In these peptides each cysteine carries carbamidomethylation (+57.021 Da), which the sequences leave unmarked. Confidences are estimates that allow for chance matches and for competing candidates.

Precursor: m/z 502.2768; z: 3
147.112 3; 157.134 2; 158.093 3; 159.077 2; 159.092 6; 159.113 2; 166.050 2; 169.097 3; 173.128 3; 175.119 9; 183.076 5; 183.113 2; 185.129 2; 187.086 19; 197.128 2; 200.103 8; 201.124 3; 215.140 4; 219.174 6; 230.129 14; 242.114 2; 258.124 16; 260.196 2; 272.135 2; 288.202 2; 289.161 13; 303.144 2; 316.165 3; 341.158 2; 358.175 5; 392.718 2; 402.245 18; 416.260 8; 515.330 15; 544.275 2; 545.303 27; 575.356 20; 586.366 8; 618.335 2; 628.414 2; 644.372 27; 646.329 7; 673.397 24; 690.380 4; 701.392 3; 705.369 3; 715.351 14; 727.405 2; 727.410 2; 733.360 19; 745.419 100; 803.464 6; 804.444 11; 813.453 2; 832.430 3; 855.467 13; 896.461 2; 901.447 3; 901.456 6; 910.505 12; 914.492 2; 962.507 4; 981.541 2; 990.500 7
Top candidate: YRPASASVSALIGGR [0.99]
Modifications: none | Calculated mass: 1503.8158 Da | Precursor error: -4.8 ppm | Matched intensity: 31% | Cleavages seen: 8 of 14 | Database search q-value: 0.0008 | Protein: Isoform Crk-I of Adapter molecule crk (CRK, P46108-2) | Residues: 190-204 | Species: Homo sapiens | Order not shown by the fragments: Y1-A6
Peak annotations:
158.09	y1-NH3
175.12	y1
272.14	y3-NH3
289.16	y3
303.14	b2-NH3
358.18	b7-H2O++
402.25	y4
515.33	y5
586.37	y6
618.34	a6
646.33	b6
673.40	y7
705.37	a7
715.35	b7-H2O
733.36	b7
832.43	b8
901.46	b9-H2O
962.51	a10
990.50	b10

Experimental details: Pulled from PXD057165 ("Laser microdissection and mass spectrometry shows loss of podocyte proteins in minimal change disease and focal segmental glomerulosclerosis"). organism=Homo sapiens. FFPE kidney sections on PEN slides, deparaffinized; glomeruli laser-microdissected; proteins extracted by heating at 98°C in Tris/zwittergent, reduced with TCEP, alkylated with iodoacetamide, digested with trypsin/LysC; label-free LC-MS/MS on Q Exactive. The sample: material: kidney glomeruli (laser-microdissected, FFPE biopsy); clinical group: membranous nephropathy. Proteolytic enzyme: trypsin. Acquired on Q Exactive.